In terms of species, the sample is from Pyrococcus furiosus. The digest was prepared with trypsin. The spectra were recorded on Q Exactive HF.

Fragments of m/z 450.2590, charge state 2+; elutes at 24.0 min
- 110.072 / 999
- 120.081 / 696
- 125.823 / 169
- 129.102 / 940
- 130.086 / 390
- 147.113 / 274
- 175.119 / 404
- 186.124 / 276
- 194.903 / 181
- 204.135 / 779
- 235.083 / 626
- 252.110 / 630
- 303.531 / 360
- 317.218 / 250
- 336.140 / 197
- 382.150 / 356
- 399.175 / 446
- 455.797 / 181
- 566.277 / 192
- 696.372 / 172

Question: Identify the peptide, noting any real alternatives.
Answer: NHFIALGK [high]

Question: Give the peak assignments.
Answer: 110.072: imm. H, 120.081: imm. F, 129.102: y1-H2O, 130.086: y1-NH3, 147.113: y1, 186.124: y2-H2O, 204.135: y2, 235.083: b2-NH3, 252.110: b2, 317.218: y3, 382.150: b3-NH3, 399.175: b3, 566.277: b5-NH3, 696.372: b6

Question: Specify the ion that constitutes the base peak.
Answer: The peak at m/z 110.072 is assigned to imm. H, which represents the immonium ion of histidine.

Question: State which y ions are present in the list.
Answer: y1, y2 and y3.

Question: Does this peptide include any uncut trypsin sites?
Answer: Count: 0.